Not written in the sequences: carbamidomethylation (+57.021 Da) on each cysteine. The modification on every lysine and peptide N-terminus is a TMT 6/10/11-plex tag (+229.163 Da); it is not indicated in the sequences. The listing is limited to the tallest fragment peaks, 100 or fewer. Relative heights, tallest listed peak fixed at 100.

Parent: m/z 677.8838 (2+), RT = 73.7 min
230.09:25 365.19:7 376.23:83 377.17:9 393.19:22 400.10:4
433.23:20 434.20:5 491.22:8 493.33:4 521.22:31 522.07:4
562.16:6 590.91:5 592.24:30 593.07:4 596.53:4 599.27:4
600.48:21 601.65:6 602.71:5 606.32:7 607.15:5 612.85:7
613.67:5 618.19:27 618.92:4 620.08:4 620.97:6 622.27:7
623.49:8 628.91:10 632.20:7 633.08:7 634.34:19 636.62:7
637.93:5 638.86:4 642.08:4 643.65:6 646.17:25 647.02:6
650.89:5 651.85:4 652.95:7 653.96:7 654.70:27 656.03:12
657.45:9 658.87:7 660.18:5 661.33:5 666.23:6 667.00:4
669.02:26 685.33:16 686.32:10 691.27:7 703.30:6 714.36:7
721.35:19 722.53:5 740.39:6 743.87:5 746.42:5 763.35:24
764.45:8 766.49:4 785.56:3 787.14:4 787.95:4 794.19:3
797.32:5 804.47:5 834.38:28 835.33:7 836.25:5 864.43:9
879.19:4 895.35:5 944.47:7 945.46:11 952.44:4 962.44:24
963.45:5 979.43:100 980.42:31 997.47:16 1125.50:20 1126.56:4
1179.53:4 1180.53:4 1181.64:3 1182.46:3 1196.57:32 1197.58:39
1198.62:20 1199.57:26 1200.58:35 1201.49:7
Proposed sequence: YQLETDK
How sure: confident, 99%
Alternatives: none in contention
Mods: only the fixed ones; Elemental formula: C55[13C]8H101N11[15N]2O19; Theoretical neutral mass: 1353.7546 Da; Mass error: -1.1 ppm; Intensity explained: 45%; Source protein: Troponin T, fast skeletal muscle (Tnnt3, Q9QZ47); Location: 222-228; Protein's organism: Mus musculus; Cleavage: one end was not made by the enzyme; Stretches of unproven order: none
Labelled peaks: b6 at 979.43 | y1 at 376.23 | b2 at 521.22 | b6 M+1 at 980.42 | y3 at 592.24 | y5 at 834.38 | prec-18^2+ at 669.02 | b4 at 763.35 | y6 at 962.44 | b1 at 393.19 | y4 at 721.35 | b3 at 634.34 | y6-17 at 945.46 | b5 at 864.43 | y1 M+1 at 377.17 | b4 M+1 at 764.45 | y2 at 491.22 | a1 at 365.19 | y6-18 at 944.47 | a3 at 606.32 | y5 M+1 at 835.33 | y4-18 at 703.30 | y6 M+1 at 963.45 | b4-17 at 746.42 | y4 M+1 at 722.53 | y3 M+1 at 593.07 | a2 at 493.33 | b2 M+1 at 522.07

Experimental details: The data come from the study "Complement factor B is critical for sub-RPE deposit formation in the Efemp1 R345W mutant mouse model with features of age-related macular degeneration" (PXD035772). The sample was taken from Mus musculus. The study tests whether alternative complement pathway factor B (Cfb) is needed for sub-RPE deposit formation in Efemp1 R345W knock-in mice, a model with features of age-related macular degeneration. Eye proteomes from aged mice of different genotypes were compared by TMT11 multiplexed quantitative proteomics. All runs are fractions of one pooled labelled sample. The protease used was trypsin. Instrument: Orbitrap Fusion Lumos (fragmentation by CID). MS2 resolution: low (0.5 m/z tolerance).